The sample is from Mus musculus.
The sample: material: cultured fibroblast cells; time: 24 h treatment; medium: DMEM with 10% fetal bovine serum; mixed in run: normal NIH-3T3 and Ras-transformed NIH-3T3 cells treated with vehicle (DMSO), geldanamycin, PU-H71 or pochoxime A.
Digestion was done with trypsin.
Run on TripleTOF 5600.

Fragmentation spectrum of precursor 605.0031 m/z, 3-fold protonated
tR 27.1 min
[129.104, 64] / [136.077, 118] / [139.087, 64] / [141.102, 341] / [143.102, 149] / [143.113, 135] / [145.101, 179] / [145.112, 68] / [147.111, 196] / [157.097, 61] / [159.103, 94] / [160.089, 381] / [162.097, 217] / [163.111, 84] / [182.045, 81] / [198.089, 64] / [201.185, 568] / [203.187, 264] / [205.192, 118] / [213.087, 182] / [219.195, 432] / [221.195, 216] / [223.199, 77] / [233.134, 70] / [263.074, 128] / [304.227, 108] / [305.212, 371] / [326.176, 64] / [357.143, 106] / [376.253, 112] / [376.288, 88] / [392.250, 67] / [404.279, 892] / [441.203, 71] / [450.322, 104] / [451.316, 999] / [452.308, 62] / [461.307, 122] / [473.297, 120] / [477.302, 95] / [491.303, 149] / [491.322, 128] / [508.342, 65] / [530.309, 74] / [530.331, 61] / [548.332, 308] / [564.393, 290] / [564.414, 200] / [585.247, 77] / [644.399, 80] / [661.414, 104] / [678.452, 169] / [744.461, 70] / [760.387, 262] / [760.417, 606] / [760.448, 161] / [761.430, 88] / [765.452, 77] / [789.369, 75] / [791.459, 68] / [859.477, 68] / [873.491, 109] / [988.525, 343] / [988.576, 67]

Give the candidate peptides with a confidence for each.
[+304.2054]-VSGPDLDM[+15.9949]NLK[+304.2054], probability 99%

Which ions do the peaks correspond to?
451.316 y1, 564.393 y2, 678.452 y3, 404.279 b1, 491.322 b2, 548.332 b3, 760.417 b5, 873.491 b6, 988.525 b7, 661.414 y3-NH3, 473.297 b2-H2O, 530.331 b3-H2O, 376.288 a1, 305.212 intact tag